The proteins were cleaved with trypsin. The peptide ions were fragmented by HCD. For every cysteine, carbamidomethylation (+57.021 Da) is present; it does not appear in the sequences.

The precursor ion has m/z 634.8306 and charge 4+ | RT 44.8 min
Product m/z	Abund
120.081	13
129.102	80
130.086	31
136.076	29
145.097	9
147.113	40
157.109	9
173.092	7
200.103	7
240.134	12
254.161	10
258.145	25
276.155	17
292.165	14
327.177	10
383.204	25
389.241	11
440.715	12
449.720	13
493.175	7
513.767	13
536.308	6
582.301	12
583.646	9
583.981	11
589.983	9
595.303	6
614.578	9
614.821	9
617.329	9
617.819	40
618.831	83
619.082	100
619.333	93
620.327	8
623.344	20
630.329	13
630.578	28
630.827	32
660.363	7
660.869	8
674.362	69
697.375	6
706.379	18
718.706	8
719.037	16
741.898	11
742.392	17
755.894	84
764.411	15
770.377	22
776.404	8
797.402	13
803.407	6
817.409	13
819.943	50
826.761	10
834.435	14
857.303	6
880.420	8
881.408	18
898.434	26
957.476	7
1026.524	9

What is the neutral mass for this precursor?
The expression (m/z − 1.00728) × 4 evaluates to 2535.293 Da.

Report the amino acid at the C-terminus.
K = lysine.

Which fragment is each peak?
y1 147.113, y2 276.155, y3 389.241, y4 536.308, y5 623.344, y6 770.377, y7 898.434, y7++ 449.720, y8 1026.524, y8++ 513.767, y9++ 595.303, y17+++ 718.706, b2 254.161, b3 383.204, b5++ 327.177, b9++ 582.301, b10++ 617.819, b11++ 674.362, b12++ 755.894, b13++ 819.943, b19+++ 797.402, y1-H2O 129.102, y1-NH3 130.086, y2-H2O 258.145, y6-CH4SO 706.379, y7-CH4SO 834.435, y7-H2O 880.420, y7-NH3 881.408, y7-H2O++ 440.715, prec-CH4SO++++ 618.831, prec-H2O++++ 630.329, prec-NH3++++ 630.578, internal-YK 292.165, immonium F 120.081, immonium Y 136.076, prec-CH4SO++++ 13C 619.082, prec-CH4SO++++ 13C2 619.333, prec-NH3++++ 13C 630.827, y17+++ 13C 719.037

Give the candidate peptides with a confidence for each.
  RPENRSFYLALYKQM(+15.99)SFLEK (0.99)

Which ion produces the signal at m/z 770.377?
The identity of the m/z 770.377 peak is y6: the last 6 residues (MSFLEK), charge 1+.

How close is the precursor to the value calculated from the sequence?
The calculated value is m/z 634.8309, and the resulting error is -0.4 ppm.

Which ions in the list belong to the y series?
y1, y2, y3, y4, y5, y6, y7, y8, y9 and y17.

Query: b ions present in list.
b2, b3, b5, b9, b10, b11, b12, b13 and b19.